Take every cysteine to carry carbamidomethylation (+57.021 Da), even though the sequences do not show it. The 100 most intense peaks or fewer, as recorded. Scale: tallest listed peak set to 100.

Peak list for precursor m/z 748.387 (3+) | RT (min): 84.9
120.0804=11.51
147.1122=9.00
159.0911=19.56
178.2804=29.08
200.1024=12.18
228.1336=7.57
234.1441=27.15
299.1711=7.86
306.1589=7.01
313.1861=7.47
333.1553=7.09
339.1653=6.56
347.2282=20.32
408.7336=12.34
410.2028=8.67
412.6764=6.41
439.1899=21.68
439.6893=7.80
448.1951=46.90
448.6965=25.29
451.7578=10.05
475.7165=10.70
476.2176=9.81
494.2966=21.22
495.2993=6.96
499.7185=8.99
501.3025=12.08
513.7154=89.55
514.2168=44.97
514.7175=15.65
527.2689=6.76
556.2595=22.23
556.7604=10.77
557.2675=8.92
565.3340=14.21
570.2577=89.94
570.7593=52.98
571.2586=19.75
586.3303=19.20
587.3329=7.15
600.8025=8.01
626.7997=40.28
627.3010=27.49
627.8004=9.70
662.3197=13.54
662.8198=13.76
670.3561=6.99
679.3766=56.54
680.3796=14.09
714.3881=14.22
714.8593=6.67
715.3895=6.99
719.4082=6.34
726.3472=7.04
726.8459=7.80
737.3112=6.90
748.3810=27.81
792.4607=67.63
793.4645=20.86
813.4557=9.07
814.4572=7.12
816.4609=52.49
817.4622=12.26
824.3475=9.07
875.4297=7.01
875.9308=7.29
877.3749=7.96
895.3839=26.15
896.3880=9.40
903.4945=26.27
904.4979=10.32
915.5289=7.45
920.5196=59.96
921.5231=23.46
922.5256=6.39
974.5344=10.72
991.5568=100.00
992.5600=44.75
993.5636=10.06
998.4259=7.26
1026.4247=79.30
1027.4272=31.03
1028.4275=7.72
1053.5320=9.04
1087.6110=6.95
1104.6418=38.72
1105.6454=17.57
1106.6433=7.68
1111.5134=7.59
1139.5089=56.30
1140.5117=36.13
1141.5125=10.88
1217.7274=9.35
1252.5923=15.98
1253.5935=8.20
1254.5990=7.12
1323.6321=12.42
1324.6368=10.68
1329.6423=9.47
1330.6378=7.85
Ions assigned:
  147.1122 y1
  234.1441 y2
  347.2282 y3
  494.2966 y4
  565.3340 y5
  679.3766 y6
  792.4607 y7
  920.5196 y8
  991.5568 y9
  1104.6418 y10
  1217.7274 y11
  737.3112 b5
  824.3475 b6
  412.6764 b6^2
  895.3839 b7
  448.1951 b7^2
  1026.4247 b8
  513.7154 b8^2
  1139.5089 b9
  570.2577 b9^2
  1252.5923 b10
  626.7997 b10^2
  1323.6321 b11
  662.3197 b11^2
  726.3472 b12^2
  875.4297 b15^2
  903.4945 y8-NH3
  451.7578 y8-H2O^2
  974.5344 y9-NH3
  1087.6110 y10-NH3
  877.3749 b7-H2O
  439.1899 b7-H2O^2
  306.1589 a2
  998.4259 a8
  1111.5134 a9
  748.3810 prec^3
  200.1024 internal-AQ
  228.1336 internal-LN
  299.1711 internal-LNA
  313.1861 internal-LAQ
  333.1553 internal-NAF
  120.0804 immonium F
  159.0911 immonium W
  439.6893 b7-H2O^2 isotope
  448.6965 b7^2 isotope
  495.2993 y4 isotope
  514.2168 b8^2 isotope
  514.7175 b8^2 2nd isotope
  570.7593 b9^2 isotope
  571.2586 b9^2 2nd isotope
  627.3010 b10^2 isotope
  627.8004 b10^2 2nd isotope
  662.8198 b11^2 isotope
  680.3796 y6 isotope
  726.8459 b12^2 isotope
  793.4645 y7 isotope
  875.9308 b15^2 isotope
  896.3880 b7 isotope
  904.4979 y8-NH3 isotope
  921.5231 y8 isotope
  922.5256 y8 2nd isotope
  992.5600 y9 isotope
  993.5636 y9 2nd isotope
  1027.4272 b8 isotope
  1028.4275 b8 2nd isotope
  1105.6454 y10 isotope
  1106.6433 y10 2nd isotope
  1140.5117 b9 isotope
  1141.5125 b9 2nd isotope
  1253.5935 b10 isotope
  1254.5990 b10 2nd isotope
  1324.6368 b11 isotope
Best candidate: WFHEHSAMLLAQLNAFLSK
Probability correct: 0.99
Other candidates: n/a
Chemical formula: C105H155N27O26S
Theoretical neutral mass: 2242.1357 Da
Explained intensity: 83%
Cleavages seen: 14 of 18
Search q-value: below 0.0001
Protein: E3 ubiquitin-protein ligase RNF213 (RNF213, Q63HN8)
Position in protein: 2650-2668
Measured neutral mass: 2242.139 Da
Residues the ladder does not order: W1-H5

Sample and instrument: The origin of the sample is Homo sapiens. Recorded for this sample: strain: U2OS; material: cells; genotype: overexpression of TMEM55B-GFP; extract: GFP immunoprecipitation, gel bands. The proteins were cleaved with trypsin. Tandem mass spectra were obtained on Orbitrap Fusion Lumos by means of HCD fragmentation.